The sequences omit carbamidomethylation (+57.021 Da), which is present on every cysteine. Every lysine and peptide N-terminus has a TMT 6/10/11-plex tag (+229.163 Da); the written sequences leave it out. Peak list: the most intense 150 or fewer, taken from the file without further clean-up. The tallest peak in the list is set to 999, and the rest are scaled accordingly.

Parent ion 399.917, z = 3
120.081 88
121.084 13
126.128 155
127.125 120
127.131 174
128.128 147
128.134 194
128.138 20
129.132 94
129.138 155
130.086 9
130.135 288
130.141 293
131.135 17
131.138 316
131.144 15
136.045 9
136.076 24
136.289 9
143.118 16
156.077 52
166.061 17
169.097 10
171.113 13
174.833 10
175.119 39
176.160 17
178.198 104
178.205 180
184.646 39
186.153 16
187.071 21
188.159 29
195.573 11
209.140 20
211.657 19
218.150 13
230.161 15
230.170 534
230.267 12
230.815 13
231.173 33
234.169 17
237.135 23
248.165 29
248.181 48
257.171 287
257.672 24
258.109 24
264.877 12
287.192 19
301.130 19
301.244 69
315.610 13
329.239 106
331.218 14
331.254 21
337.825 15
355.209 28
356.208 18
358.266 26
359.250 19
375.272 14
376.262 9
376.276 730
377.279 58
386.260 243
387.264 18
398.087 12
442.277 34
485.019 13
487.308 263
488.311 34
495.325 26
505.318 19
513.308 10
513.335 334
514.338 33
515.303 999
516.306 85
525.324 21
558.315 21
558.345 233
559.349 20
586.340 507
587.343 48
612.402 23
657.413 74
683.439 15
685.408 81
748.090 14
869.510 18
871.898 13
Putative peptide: VGEAVHK - secure
Mods: only the fixed ones
Bond coverage: 6 of 6
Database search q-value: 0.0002
Protein match: Serpin A12 (Serpina12, Q7TMF5)
Species: Mus musculus
Measured neutral mass: 1196.729 Da
Stretches of unproven order: none
What each peak is: tag reporter at 126.128, tag reporter at 127.125, tag reporter at 127.131, tag reporter at 128.128, tag reporter at 128.134, tag reporter at 128.138, tag reporter at 129.132, tag reporter at 129.138, tag reporter at 130.135, tag reporter at 130.141, tag reporter at 131.135, tag reporter at 131.138, tag reporter at 131.144, internal AV-28 at 143.118, internal AV at 171.113, internal GE at 187.071, internal VH-28 at 209.140, cleaved tag at 230.170, cleaved tag M+1 at 231.173, internal VH at 237.135, y2(2+) at 257.171, y2(2+) M+1 at 257.672, internal GEA at 258.109, a1 at 301.244, b1 at 329.239, a2 at 358.266, y1-17 at 359.250, y1 at 376.276, y1 M+1 at 377.279, b2 at 386.260, b2 M+1 at 387.264, a3 at 487.308, a3 M+1 at 488.311, y2-18 at 495.325, y2 at 513.335, y2 M+1 at 514.338, b3 at 515.303, b3 M+1 at 516.306, a4 at 558.345, a4 M+1 at 559.349, b4 at 586.340, b4 M+1 at 587.343, y3 at 612.402, a5 at 657.413, y4 at 683.439, b5 at 685.408, y6 at 869.510

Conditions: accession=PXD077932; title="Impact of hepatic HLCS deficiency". The sample is from Mus musculus. Sample conditions: run type: fraction series; material: liver; genotype: Hlcs floxed; time: 24 h fasted; tmt mix: eGFP-injected control and iCre-injected Hlcs liver knockout; fraction: 2. Proteins were cut into peptides with trypsin. Mass spectrometer: Orbitrap Fusion Lumos. Fragmentation method: HCD.